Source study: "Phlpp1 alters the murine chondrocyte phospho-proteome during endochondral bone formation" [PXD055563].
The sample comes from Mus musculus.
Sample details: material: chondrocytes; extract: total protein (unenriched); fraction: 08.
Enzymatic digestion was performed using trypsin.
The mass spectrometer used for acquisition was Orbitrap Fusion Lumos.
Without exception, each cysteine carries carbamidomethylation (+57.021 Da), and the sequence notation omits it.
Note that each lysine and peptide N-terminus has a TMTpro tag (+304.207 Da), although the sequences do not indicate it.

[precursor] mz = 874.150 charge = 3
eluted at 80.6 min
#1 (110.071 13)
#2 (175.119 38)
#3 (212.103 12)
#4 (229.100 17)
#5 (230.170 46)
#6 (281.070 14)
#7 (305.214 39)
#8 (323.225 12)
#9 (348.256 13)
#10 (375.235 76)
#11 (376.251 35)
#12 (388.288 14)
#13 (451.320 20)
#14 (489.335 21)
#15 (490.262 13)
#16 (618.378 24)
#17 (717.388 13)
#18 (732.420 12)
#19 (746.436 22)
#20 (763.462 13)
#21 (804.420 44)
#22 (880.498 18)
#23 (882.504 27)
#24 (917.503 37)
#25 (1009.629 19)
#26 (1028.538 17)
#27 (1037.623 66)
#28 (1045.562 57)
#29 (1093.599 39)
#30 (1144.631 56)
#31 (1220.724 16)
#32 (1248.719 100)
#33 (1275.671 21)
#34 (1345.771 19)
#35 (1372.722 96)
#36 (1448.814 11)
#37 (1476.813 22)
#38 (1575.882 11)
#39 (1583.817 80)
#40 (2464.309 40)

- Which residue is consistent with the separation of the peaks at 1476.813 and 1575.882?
  It works out to 99.069, which fits valine (V) (residue mass 99.068).

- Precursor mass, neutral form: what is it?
  2619.428 Da, which is the difference m/z − 1.00728 multiplied by 3.

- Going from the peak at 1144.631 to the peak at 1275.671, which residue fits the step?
  The gap amounts to 131.040; the matching residue is methionine (M) at residue mass 131.040.

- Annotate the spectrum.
  175.119: y1, 375.235: y3, 490.262: y4, 717.388: y6, 804.420: y7, 917.503: y8, 1045.562: y9, 1144.631: y10, 1275.671: y11, 1372.722: y12, 1583.817: y14, 1037.623: b4, 1248.719: b6, 1345.771: b7, 1476.813: b8, 1575.882: b9, 1028.538: y9-NH3, 1009.629: a4, 1220.724: a6, 1448.814: a8, 212.103: int. PN, 229.100: int. PM, 305.214: tag ion

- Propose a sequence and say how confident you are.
  GNKEPNPMVQLSVQDVTR
Certainty: 99%
Competing matches: none close

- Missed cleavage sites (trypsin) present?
  Missed cleavage count: 1; located after K3.

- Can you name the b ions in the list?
  b4, b6, b7, b8 and b9.

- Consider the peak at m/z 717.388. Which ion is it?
  Assignment for m/z 717.388: y6, i.e. the last 6 residues (VQDVTR), charge 1+.